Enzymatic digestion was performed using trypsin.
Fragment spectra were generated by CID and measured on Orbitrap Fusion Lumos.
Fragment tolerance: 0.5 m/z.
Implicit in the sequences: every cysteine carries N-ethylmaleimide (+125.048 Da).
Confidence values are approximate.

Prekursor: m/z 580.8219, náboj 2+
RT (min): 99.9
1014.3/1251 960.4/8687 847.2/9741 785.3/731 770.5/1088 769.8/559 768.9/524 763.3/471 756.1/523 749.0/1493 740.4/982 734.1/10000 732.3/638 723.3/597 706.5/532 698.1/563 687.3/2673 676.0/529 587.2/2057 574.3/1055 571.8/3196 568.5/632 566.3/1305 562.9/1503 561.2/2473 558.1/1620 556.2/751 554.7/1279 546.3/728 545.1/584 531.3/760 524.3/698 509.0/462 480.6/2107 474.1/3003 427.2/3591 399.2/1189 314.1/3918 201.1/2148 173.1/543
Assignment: AEIIFLCVK
Match confidence: 0.99
Theoretical neutral mass: 1159.6311 Da | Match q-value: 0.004 | Neutral mass: 1159.629 Da | Residues whose order the peaks leave open: C7-V8
Fragment annotation:
173.1 a2
201.1 b2
314.1 b3
399.2 a4
427.2 b4
474.1 y3
480.6 y7^2
545.1 y8^2
546.3 a5
556.2 b5-18
571.8 precursor-18^2
574.3 b5
587.2 y4
687.3 b6
734.1 y5
847.2 y6
960.4 y7
1014.3 b8